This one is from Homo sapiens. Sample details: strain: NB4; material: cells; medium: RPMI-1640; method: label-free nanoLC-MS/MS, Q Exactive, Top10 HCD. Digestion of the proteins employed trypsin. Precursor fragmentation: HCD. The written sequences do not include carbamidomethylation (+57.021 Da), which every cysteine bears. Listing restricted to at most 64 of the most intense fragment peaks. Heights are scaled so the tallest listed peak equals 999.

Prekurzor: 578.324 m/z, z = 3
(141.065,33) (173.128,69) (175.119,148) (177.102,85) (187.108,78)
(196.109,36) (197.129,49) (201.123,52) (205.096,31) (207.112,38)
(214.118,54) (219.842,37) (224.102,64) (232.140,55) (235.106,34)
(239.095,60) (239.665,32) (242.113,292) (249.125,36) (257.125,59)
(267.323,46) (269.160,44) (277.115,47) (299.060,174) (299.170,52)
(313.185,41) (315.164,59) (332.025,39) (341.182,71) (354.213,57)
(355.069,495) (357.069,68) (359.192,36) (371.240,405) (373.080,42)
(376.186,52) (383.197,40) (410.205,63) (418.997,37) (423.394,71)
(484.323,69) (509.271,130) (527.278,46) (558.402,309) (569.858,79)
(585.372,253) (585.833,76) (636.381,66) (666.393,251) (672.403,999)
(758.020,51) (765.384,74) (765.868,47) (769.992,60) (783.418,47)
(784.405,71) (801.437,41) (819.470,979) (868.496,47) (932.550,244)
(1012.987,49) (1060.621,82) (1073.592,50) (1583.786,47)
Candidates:
* GTTVSVQQLFSTLPVR (prob. 99%)
Elemental formula: C77H129N21O24 | Intensity explained: 57% | Protein: Mismatch repair endonuclease PMS2 (PMS2, P54278) | Position in protein: 154-169 | Protein's organism: Homo sapiens | Measured neutral mass: 1731.950 Da
Peak labels: [(175.119, "y1"), (371.240, "y3"), (484.323, "y4"), (585.372, "y5"), (672.403, "y6"), (819.470, "y7"), (932.550, "y8"), (1060.621, "y9"), (359.192, "b4"), (354.213, "y3-NH3"), (585.833, "y10-H2O^2"), (141.065, "b2-H2O"), (242.113, "b3-H2O"), (341.182, "b4-H2O"), (527.278, "b6-H2O"), (173.128, "internal TV-CO"), (187.108, "internal VS"), (197.129, "internal PV"), (201.123, "internal TV"), (207.112, "internal FS-CO"), (235.106, "internal FS"), (257.125, "internal QQ"), (315.164, "internal SVQ")]